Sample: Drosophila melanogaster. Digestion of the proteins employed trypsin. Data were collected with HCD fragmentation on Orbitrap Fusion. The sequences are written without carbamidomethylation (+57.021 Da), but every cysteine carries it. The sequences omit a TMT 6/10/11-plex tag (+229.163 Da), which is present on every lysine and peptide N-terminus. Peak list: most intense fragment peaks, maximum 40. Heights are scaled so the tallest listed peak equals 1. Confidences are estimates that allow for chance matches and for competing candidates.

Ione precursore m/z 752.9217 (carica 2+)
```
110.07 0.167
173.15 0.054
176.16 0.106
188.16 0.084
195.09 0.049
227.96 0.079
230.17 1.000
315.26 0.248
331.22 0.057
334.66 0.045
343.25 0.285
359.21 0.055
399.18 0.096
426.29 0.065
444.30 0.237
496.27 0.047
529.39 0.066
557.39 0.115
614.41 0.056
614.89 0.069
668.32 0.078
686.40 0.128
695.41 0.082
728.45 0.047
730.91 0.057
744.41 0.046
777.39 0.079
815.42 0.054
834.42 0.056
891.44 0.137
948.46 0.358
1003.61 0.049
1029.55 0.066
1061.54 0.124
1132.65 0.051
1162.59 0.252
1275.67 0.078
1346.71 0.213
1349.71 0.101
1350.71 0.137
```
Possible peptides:
1) ITIGGGGNKDD - 99%
PTMs: only the fixed ones
Theoretical neutral mass: 1503.8299 Da
Explained intensity: 64%
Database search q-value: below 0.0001
From protein: Endoplasmic reticulum transmembrane protein (Dmel\CG13887, Q9W0M4)
Residues: 218-228
Taxon: Drosophila melanogaster
Observed mass: 1503.829 Da
Annotation:
mz,ion
230.17,tag ion
948.46,y8
343.25,b1
1162.59,y10
315.26,a1
444.30,b2
891.44,y7
686.40,b10^2+
1061.54,y9
557.39,b3
777.39,y5
529.39,a3
426.29,b2-18
834.42,y6
614.41,b4
728.45,b6
744.41,prec-17^2+